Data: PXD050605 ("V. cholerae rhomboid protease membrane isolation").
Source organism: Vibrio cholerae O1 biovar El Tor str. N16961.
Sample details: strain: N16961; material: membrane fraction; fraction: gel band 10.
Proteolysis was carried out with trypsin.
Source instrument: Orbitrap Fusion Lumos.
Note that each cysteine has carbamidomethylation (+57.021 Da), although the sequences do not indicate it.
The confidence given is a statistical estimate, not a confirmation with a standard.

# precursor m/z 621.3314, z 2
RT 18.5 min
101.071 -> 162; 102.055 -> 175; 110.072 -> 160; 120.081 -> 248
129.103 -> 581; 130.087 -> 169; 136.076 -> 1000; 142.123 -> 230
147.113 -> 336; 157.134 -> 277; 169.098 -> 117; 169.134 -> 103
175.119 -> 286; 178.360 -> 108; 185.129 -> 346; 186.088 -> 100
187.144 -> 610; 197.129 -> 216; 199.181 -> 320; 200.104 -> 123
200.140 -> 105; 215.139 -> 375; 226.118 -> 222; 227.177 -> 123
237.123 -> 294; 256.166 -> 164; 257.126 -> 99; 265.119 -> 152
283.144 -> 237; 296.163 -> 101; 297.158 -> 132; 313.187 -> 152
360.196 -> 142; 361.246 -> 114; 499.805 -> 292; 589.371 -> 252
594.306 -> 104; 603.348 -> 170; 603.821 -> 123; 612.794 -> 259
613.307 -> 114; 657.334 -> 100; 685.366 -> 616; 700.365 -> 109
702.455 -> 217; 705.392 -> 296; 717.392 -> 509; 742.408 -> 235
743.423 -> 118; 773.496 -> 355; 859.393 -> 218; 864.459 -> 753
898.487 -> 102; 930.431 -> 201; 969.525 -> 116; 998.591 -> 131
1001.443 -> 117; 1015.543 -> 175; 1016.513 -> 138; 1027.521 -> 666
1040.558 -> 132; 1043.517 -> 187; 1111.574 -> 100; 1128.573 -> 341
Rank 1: ITYFNNQTLK
Probability: 99%
Other contenders: n/a
PTMs: none | Chemical formula: C57H88N14O17 | Calculated mass: 1240.6452 Da | Precursor mass error: +2.5 ppm | Matched intensity: 42% | Bond coverage: 7 of 9 | Source protein: Methyl-accepting chemotaxis protein (VC_A1092, Q9KKL2) | Residues: 60-69 | Taxon: Vibrio cholerae | Order not shown by the fragments: N6-Q7, T8-L9
Labelled peaks:
147.11: y1
361.25: y3
603.35: y5
717.39: y6
864.46: y7
1027.52: y8
1128.57: y9
215.14: b2
129.10: y1-18
130.09: y1-17
700.37: y6-17
197.13: b2-18
360.20: b3-18
187.14: a2
101.07: imm(Q)
120.08: imm(F)
136.08: imm(Y)